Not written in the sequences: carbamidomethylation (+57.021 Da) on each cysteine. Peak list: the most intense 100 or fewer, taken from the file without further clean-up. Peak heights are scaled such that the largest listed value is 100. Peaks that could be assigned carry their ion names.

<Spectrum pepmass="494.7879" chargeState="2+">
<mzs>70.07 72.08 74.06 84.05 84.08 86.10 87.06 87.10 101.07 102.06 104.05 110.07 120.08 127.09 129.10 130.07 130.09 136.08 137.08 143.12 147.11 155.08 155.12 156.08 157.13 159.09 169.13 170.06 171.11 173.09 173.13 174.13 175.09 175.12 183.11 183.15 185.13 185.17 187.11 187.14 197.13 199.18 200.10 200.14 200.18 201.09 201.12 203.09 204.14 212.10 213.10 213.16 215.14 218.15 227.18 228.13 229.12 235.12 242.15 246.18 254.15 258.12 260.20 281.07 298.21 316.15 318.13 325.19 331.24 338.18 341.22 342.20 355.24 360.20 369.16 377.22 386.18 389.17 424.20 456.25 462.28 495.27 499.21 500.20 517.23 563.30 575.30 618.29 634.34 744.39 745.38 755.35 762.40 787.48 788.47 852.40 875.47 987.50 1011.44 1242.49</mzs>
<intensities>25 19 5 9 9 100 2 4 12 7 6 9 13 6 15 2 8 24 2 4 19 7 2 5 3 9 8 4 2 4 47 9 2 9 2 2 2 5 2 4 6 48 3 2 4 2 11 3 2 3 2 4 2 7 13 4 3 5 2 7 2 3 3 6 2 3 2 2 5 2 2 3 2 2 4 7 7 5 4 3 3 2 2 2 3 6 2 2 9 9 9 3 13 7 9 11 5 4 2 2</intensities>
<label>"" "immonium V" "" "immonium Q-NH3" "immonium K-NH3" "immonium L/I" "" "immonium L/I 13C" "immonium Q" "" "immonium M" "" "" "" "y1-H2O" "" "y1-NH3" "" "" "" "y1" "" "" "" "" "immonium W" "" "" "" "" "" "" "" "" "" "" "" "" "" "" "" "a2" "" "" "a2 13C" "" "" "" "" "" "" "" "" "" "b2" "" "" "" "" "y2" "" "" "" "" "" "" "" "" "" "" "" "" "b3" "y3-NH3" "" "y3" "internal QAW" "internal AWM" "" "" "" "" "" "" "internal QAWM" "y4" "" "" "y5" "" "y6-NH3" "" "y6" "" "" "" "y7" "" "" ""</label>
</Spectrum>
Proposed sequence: LLQAWMVK
Probability correct: 99%
Other candidates: none
Precursor error: +3.7 ppm; From protein: Mannose-1-phosphate guanyltransferase (SMACR_07787, A0A8S8ZMK7); Residues: 139-146; Protein's organism: Sordaria macrospora

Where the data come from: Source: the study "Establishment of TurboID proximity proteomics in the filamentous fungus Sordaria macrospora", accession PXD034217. Species: Sordaria macrospora. Conditions of this sample: material: mycelium; medium: Sordaria Westergaard's medium with 50 nM biotin and 40 mg/L arginine; time: 4 days growth; treatment: biotin boost 10 µM, 30 min; extract: biotin affinity purification (Strep-Tactin). The protein sample was treated with trypsin for digestion. Source instrument: Q Exactive HF. Processing: isotope clusters collapsed and converted to charge 1; other peaks left as measured.